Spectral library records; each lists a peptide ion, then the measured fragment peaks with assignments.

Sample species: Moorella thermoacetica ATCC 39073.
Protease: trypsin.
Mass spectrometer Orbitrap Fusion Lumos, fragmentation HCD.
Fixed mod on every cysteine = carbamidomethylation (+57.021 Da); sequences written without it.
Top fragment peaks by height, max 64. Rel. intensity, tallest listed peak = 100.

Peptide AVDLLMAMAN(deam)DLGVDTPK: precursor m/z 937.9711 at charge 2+
110.072,9
120.081,16
129.103,9 = y1-H2O
136.076,11
143.118,18 = a2
147.113,10 = y1
169.133,8
171.113,16 = b2
175.119,17
178.237,14
178.257,13
183.150,13
199.180,9 = int(LL-CO)
201.123,21 = int(DL-CO)
211.144,12
217.137,9 = int(LM-CO)
226.155,9 = y2-H2O
227.175,12 = int(LL)
229.118,21 = int(DL)
244.093,42
244.166,36 = y2
245.131,8 = int(LM)
246.157,7
269.105,9
286.140,100 = b3
300.156,7
338.182,12
341.183,8
342.203,29 = int(DLL)
345.215,26 = y3
354.203,11
357.177,47
371.231,26 = a4
399.224,42 = b4
413.240,24
440.254,9
442.223,8
460.241,16 = y4
470.268,8
473.246,7 = int(DLLM)
512.311,15 = b5
523.288,7
530.266,8
541.299,10 = y5-H2O
544.283,15
559.311,9 = y5
615.320,12
616.333,23 = y6
643.348,7 = b6
714.381,8 = b7
729.416,33 = y7
775.391,10
844.444,33 = y8
959.468,46 = y9
1012.498,12 = y10-H2O
1030.506,41 = y10
1096.478,17
1161.546,32 = y11
1163.583,10
1195.554,14
1232.584,35 = y12
1363.630,25 = y13
1405.681,69
1476.707,7 = y14
Confidence: 99%